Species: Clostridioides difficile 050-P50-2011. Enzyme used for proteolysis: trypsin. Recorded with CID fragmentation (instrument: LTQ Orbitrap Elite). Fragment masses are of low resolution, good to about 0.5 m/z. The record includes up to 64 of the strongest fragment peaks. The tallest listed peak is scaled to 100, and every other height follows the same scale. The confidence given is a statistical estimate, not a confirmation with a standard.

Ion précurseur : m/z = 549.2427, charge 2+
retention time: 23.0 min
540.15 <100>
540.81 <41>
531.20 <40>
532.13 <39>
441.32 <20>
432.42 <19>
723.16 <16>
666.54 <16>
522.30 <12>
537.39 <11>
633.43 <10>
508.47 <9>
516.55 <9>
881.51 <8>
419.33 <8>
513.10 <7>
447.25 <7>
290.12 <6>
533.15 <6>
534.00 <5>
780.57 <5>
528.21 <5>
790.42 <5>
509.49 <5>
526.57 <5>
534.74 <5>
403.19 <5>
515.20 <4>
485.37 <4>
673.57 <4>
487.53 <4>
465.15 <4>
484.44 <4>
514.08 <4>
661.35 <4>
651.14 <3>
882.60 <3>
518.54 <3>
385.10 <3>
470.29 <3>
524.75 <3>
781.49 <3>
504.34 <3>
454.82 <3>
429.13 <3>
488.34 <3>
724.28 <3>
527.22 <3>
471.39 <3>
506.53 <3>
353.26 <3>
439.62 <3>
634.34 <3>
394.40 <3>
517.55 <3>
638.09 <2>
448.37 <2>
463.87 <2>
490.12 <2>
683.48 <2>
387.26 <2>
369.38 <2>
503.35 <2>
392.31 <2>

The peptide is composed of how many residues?
9 amino acid residues.

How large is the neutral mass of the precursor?
With 1.00728 as the proton mass, (m/z − 1.00728) × 2 = 1096.471 Da.

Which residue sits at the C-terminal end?
Arginine, written R.

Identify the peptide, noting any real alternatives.
TDTM(+15.99)TLEDR, probability 0.99

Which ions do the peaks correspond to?
419.33 y_3, 432.42 y_7-H2O^2, 441.32 y_7^2, 447.25 b_4-H2O, 448.37 b_4-H2O isotope, 465.15 b_4, 540.15 p-H2O^2, 633.43 y_5, 634.34 y_5 isotope, 661.35 b_6-H2O, 790.42 b_7-H2O, 881.51 y_7, 882.60 y_7 isotope

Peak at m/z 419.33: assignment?
The annotation at m/z 419.33 is y_3, which stands for the last 3 residues (EDR), charge 1+.

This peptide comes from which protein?
Bifunctional purine biosynthesis protein PurH (purH, Q18CW0), residues 158 to 166.

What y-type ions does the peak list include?
y3, y5 and y7.